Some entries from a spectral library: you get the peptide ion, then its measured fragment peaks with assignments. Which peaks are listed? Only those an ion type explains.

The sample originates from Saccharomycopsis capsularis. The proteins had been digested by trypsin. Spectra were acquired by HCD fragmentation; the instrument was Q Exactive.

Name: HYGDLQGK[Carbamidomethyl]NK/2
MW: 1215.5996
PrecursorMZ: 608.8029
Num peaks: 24
110.071 100 immonium H
129.102 14 y(1)-H2O
130.086 3 y(1)-NH3
136.075 7 immonium Y
147.112 7 y(1)
243.144 3 y(2)-H2O
244.128 3 y(2)-NH3
261.155 11 y(2)
273.133 48 a(2)
301.128 41 b(2)
336.117 5 YGD internal
340.136 4 b(3)-H2O
446.269 3 y(3)
473.174 8 b(4)
503.292 10 y(4)
586.263 3 b(5)
599.799 4 p-H2O^2
600.295 6 p-NH3^2
614.322 3 y(5)-NH3
714.318 3 b(6)
744.437 8 y(6)
771.344 3 b(7)
916.479 21 y(8)
1079.540 14 y(9)
Assignment confidence: 0.90

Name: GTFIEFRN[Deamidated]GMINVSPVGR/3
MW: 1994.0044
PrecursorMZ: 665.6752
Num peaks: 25
120.081 100 immonium F
131.082 8 a(2)
159.076 10 b(2)
175.119 16 y(1)
186.124 13 NV-CO internal
214.118 8 NV internal
214.634 10 y(4)^2
228.134 7 IN internal
232.140 7 y(2)
233.165 9 FI-CO internal
261.158 8 FI internal
288.134 28 b(3)-H2O
306.143 6 b(3)
428.261 35 y(4)
515.292 68 y(5)
614.362 21 y(6)
724.372 12 y(13)^2
728.402 30 y(7)
788.891 12 y(14)^2
789.398 18 y(14)^2 M+1
845.435 15 y(15)^2
918.970 10 y(16)^2
1029.542 13 y(10)
1126.538 6 a(10)
1154.520 12 b(10)
Assignment confidence: 0.95

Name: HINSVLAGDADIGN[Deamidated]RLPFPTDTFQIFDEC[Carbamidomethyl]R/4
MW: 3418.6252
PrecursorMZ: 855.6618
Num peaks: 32
101.071 11 immonium Q
110.071 34 immonium H
120.080 100 immonium F
175.119 18 y(1)
199.107 10 PT internal
223.154 51 a(2)
244.092 14 AGD internal
251.149 39 b(2)
276.132 16 FQ internal
296.123 8 PTD-H2O internal
314.135 15 PTD internal
335.148 37 y(2)
347.180 12 b(3)-H2O
415.180 10 DADI internal
464.190 38 y(3)
533.281 21 b(5)-H2O
551.292 20 b(5)
579.214 37 y(4)
664.375 28 b(6)
726.284 98 y(5)
735.413 16 b(7)
767.877 11 b(15)^2
768.382 14 b(15)^2 M+1
824.420 15 b(16)^2
824.925 20 b(16)^2 M+1
839.366 53 y(6)
907.449 9 b(9)
946.482 38 b(18)^2
950.398 17 y(7)-NH3
967.423 32 y(7)
1093.525 16 b(11)
1145.048 9 b(22)-NH3^2
Assignment confidence: 0.95